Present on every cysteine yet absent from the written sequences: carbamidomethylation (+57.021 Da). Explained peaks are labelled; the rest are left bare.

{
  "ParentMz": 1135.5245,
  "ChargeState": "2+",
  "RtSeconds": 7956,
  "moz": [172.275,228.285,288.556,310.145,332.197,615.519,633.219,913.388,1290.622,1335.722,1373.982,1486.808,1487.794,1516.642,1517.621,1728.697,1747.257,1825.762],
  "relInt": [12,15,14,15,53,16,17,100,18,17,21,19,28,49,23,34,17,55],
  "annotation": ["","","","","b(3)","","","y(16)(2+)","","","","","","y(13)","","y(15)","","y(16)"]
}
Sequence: LAFLPPDPTYTLMCDESGSR
Conf.: 0.60

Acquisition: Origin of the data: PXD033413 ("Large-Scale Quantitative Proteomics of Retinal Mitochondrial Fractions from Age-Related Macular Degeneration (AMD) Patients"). Organism: Homo sapiens. Digestion enzyme: trypsin. The instrument in this experiment was Orbitrap Fusion Lumos.